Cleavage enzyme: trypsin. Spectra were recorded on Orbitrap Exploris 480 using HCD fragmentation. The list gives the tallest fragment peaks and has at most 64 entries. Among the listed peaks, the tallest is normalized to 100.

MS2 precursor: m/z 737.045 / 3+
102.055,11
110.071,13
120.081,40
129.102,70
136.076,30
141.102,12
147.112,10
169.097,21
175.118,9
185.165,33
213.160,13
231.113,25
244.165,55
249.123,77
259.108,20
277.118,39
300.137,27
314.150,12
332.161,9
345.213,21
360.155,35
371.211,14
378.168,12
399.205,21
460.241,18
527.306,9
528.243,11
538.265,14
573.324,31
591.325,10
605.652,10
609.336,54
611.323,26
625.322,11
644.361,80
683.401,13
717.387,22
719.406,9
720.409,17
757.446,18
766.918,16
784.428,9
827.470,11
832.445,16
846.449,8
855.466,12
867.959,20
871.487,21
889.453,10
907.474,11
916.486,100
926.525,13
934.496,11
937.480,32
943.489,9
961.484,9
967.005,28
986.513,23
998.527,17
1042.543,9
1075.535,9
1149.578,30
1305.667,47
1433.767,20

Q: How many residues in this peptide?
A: Residue count: 20.

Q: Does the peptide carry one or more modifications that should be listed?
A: Negative.

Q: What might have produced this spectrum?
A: EFTPAMVKGVYDNLALDTPK
How sure: 99%
Not ruled out: none found

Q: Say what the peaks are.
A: y1 at 147.112, y2 at 244.165, y3 at 345.213, y4 at 460.241, y5 at 573.324, y6 at 644.361, y7 at 757.446, y8 at 871.487, y9 at 986.513, y10 at 1149.578, y12 at 1305.667, y13 at 1433.767, y13++ at 717.387, y14++ at 766.918, y15++ at 832.445, y16++ at 867.959, y17++ at 916.486, y17+++ at 611.323, y18++ at 967.005, b2 at 277.118, b3 at 378.168, b9 at 961.484, y1-H2O at 129.102, y17-H2O++ at 907.474, b2-H2O at 259.108, b3-H2O at 360.155, b5-H2O at 528.243, b10-H2O at 1042.543, a1 at 102.055, a2 at 249.123, internal PA-CO at 141.102, internal PA at 169.097, internal PAM at 300.137, internal PAMV at 399.205, F immonium at 120.081, Y immonium at 136.076